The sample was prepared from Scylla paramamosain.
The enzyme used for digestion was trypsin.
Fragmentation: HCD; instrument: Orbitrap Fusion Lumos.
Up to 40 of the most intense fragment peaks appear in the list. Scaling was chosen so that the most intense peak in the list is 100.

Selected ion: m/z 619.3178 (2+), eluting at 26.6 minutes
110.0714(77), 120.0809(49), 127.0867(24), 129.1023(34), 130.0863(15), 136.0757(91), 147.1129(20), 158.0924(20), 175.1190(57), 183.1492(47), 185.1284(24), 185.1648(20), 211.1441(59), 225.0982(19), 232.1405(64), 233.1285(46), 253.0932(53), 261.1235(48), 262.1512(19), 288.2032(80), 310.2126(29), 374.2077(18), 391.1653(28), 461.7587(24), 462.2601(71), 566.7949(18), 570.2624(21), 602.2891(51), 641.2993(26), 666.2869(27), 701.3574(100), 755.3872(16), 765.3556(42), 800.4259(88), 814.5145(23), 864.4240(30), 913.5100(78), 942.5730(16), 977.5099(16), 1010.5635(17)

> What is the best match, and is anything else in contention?
YPLVVAM[Oxidation]TDGR
Probability correct: 99%

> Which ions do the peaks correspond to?
imm Y = 136.0757; y1-NH3 = 158.0924; y1 = 175.1190; y2 = 232.1405; a2 = 233.1285; b2 = 261.1235; internal PLV = 310.2126; b3 = 374.2077; y6-CH4SO = 602.2891; y6 = 666.2869; y7-CH4SO = 701.3574; y7 = 765.3556; y8-CH4SO = 800.4259; y8 = 864.4240; y9-CH4SO = 913.5100; y9 = 977.5099; y10-CH4SO = 1010.5635

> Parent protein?
Vitellogenin (R9W7J4), residues 108 to 118; the same sequence is also encoded elsewhere (other genes: 3).